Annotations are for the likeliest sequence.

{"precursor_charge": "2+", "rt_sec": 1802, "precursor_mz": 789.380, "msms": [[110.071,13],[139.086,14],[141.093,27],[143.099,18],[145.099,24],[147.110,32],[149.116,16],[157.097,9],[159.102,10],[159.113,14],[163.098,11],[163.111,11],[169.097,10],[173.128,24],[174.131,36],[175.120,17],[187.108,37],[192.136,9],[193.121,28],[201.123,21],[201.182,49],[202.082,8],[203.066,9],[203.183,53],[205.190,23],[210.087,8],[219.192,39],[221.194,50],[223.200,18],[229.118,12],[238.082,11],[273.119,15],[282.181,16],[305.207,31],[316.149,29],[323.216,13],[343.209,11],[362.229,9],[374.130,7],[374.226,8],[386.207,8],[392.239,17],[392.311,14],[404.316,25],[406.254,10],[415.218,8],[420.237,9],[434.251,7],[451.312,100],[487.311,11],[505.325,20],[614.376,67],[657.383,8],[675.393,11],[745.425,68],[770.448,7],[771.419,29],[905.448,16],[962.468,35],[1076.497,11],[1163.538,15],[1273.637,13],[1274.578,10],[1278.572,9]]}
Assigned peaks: 451.312 (y1 +K(+304.21)) | 614.376 (y2 +Y) | 745.425 (y3 +M) | 905.448 (y4 +C(+57.02)) | 962.468 (y5 +G) | 1076.497 (y6 +N) | 1163.538 (y7 +S) | 1278.572 (y8 +D) | 187.108 (b2 +VS) | 415.218 (b4 +LD) | 169.097 (b2-H2O) | 282.181 (b3-H2O) | 159.113 (a2) | 316.149 (int. SLD) | 374.130 (int. DSNG)
Putative peptide: VSLDSNGC(+57.02)MYK(+304.21)
Probability: 99%
Next best: none
Elemental formula: C59[13C]7H108N17[15N]O22S2
Monoisotopic mass: 1576.7532 Da
Share of listed intensity explained: 33%
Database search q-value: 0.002
Order not fixed by the main ion series: V1-S2

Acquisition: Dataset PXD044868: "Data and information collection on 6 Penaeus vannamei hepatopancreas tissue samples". Source species: Penaeus vannamei. Recorded for this sample: material: hepatopancreas; treatment: white spot syndrome virus infection; time: 12 h post infection. Peptides were generated by digestion with trypsin. Instrument for these spectra: Q Exactive HF.